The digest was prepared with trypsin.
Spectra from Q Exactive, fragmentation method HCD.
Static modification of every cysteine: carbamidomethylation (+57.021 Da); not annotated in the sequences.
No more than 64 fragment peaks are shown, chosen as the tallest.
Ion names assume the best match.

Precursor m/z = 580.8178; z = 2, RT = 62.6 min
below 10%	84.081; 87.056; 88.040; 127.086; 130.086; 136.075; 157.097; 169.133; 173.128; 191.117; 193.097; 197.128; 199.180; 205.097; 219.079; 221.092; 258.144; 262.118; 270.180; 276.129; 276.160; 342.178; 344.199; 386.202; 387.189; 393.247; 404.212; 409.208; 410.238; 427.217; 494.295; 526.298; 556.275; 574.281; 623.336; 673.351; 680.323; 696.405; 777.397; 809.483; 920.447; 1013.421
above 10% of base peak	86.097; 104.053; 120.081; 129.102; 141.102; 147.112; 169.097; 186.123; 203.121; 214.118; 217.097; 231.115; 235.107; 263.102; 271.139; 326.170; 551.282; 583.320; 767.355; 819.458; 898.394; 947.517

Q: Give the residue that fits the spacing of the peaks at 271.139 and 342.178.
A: The spacing comes out at 71.039. That corresponds to alanine (A), residue mass 71.037.

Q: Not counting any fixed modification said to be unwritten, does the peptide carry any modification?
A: Modifications to report: none.

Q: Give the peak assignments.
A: y1 147.112; y3 393.247; y4 494.295; y5 623.336; y7 819.458; y9 947.517; b2 214.118; b3 271.139; b4 342.178; y1-H2O 129.102; y1-NH3 130.086; a1 87.056; a2 186.123; int. AP-CO 141.102; int. VG 157.097; int. AP 169.097; int. PV-CO 169.133; int. PV 197.128; int. PVE 326.170; int. PVET 427.217; int. PVETFV 673.351; immonium K-NH3 84.081; immonium F 120.081

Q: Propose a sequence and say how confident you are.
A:
  NVGAPVETFVK (99%)

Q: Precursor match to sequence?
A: Compared with the calculated m/z (580.8191), the error amounts to -2.3 ppm.

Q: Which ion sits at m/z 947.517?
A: m/z 947.517 represents y9, namely the last 9 residues (GAPVETFVK), charge 1+.

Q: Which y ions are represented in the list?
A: y1, y3, y4, y5, y7 and y9.

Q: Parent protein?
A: Uncharacterized hydrolase YOR131C (YOR131C, Q12486), residues 105 to 115.